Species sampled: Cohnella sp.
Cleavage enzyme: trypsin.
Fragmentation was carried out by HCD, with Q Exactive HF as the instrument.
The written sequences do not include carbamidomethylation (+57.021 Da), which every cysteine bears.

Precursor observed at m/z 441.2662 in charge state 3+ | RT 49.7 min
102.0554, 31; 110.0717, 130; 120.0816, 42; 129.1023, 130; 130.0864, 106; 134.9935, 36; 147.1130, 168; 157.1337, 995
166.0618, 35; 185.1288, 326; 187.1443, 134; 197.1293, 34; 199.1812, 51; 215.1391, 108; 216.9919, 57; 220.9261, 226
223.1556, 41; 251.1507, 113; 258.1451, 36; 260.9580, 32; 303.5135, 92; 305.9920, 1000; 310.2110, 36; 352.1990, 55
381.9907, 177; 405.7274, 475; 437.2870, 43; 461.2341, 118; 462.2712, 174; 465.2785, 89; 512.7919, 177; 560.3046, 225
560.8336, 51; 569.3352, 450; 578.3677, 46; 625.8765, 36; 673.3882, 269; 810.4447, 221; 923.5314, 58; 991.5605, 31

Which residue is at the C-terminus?
K = lysine.

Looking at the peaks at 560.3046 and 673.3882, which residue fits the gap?
It works out to 113.0836, which fits leucine or isoleucine (L/I) (residue mass 113.0841).

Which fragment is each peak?
y1 +K at 147.11 | y5 at 461.23 | y6 +V at 560.30 | y7 +L at 673.39 | y8 +H at 810.44 | y8²⁺ at 405.73 | y9 +I at 923.53 | y9²⁺ at 462.27 | y10²⁺ +T at 512.79 | y11²⁺ +L at 569.34 | y12²⁺ +L at 625.88 | b2 +AL at 185.13 | y1-H2O at 129.10 | y1-NH3 at 130.09 | y2-H2O at 258.15 | a2 at 157.13 | LT-CO internal at 187.14 | LT-H2O internal at 197.13 | LT internal at 215.14 | IH-CO internal at 223.16 | IH internal at 251.15 | TIH internal at 352.20 | LTIH internal at 465.28 | immonium E at 102.06 | immonium H at 110.07

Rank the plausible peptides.
ALLTIHLVGGAEK
Estimated probability: 0.99

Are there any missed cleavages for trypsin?
No missed cleavages.

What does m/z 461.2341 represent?
The ion y5 gives the peak at m/z 461.2341; it corresponds to the last 5 residues (GGAEK), charge 1+.